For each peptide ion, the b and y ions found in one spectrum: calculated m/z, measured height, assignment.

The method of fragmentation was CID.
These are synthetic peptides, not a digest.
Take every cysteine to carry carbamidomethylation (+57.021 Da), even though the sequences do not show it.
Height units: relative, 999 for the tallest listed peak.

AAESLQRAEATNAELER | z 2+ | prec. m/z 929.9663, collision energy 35
	417.246 | 150 (y3)
	546.288 | 30 (y4)
	552.270 | 20 (y10++)
	600.299 | 30 (b6)
	617.325 | 50 (y5)
	630.321 | 30 (y11++)
	657.326 | 30 (b13++)
	694.350 | 20 (y12++)
	731.368 | 60 (y6)
	750.892 | 20 (y13++)
	756.400 | 120 (b7)
	794.408 | 999 (y14++)
	827.437 | 50 (b8)
	832.416 | 100 (y7)
	894.448 | 50 (y16++)
	903.453 | 390 (y8)
	956.480 | 290 (b9)
	1027.517 | 50 (b10)
	1032.496 | 150 (y9)
	1103.533 | 280 (y10)
	1128.564 | 50 (b11)
	1242.607 | 120 (b12)
	1313.644 | 50 (b13)
	1442.687 | 240 (b14)
	1555.771 | 60 (b15)
	1587.808 | 10 (y14)
	1684.814 | 240 (b16)

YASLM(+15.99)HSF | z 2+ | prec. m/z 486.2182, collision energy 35
	166.086 | 140 (y1)
	235.108 | 420 (b2)
	253.118 | 50 (y2)
	322.140 | 80 (b3)
	360.163 | 160 (b6++)
	369.168 | 320 (y6++)
	390.177 | 140 (y3)
	403.679 | 290 (b7++)
	404.687 | 220 (y7++)
	435.224 | 30 (b4)
	537.213 | 170 (y4)
	582.259 | 20 (b5)
	650.297 | 110 (y5)
	719.318 | 130 (b6)
	737.329 | 999 (y6)
	806.350 | 120 (b7)
	808.366 | 90 (y7)

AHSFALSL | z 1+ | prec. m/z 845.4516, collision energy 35
	296.135 | 20 (b3)
	332.218 | 10 (y3)
	443.204 | 40 (b4)
	514.241 | 250 (b5)
	550.324 | 20 (y5)
	627.325 | 999 (b6)
	637.356 | 50 (y6)
	714.357 | 559 (b7)
	774.414 | 10 (y7)

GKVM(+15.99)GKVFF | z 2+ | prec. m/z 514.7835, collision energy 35
	166.086 | 80 (y1)
	186.124 | 190 (b2)
	285.192 | 100 (b3)
	313.155 | 300 (y2)
	358.710 | 30 (b7++)
	412.223 | 20 (y3)
	422.225 | 100 (y7++)
	432.228 | 999 (b4)
	486.273 | 60 (y8++)
	489.249 | 20 (b5)
	540.318 | 20 (y4)
	597.340 | 160 (y5)
	617.344 | 160 (b6)
	716.412 | 260 (b7)
	744.375 | 220 (y6)
	843.443 | 290 (y7)
	863.481 | 120 (b8)

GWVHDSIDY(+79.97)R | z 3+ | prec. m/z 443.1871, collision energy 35
	175.119 | 40 (y1)
	240.621 | 10 (b4++)
	244.108 | 290 (b2)
	267.091 | 110 (y3++)
	298.135 | 20 (b5++)
	323.633 | 50 (y4++)
	341.651 | 50 (b6++)
	343.176 | 40 (b3)
	367.149 | 20 (y5++)
	398.193 | 230 (b7++)
	418.149 | 190 (y2)
	424.663 | 100 (y6++)
	455.706 | 60 (b8++)
	480.235 | 20 (b4)
	493.192 | 110 (y7++)
	533.176 | 749 (y3)
	542.727 | 999 (y8++)
	577.221 | 20 (b9++)
	595.262 | 10 (b5)
	646.260 | 40 (y4)
	682.294 | 60 (b6)
	795.378 | 30 (b7)
	848.319 | 10 (y6)

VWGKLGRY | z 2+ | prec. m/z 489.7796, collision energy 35
	182.081 | 80 (y1)
	286.155 | 250 (b2)
	318.695 | 30 (y5++)
	338.182 | 30 (y2)
	343.176 | 40 (b3)
	347.206 | 120 (y6++)
	395.204 | 210 (y3)
	399.243 | 140 (b7++)
	440.245 | 649 (y7++)
	471.271 | 90 (b4)
	508.288 | 310 (y4)
	584.355 | 70 (b5)
	636.383 | 80 (y5)
	693.404 | 999 (y6)
	797.478 | 50 (b7)
	879.484 | 20 (y7)

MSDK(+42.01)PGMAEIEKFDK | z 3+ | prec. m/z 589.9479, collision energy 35
	219.080 | 30 (b2)
	334.107 | 10 (b3)
	390.219 | 20 (y6++)
	409.208 | 10 (y3)
	454.740 | 10 (y7++)
	490.258 | 30 (y8++)
	504.212 | 100 (b4)
	537.303 | 20 (y4)
	551.749 | 30 (b10++)
	584.289 | 110 (y10++)
	632.816 | 500 (y11++)
	658.286 | 20 (b6)
	666.346 | 30 (y5)
	717.869 | 160 (y12++)
	753.852 | 10 (b13++)
	775.382 | 599 (y13++)
	779.430 | 30 (y6)
	789.327 | 20 (b7)
	811.365 | 50 (b14++)
	818.898 | 999 (y14++)
	860.364 | 10 (b8)
	908.472 | 20 (y7)
	979.509 | 20 (y8)
	989.407 | 20 (b9)
	1264.624 | 30 (y11)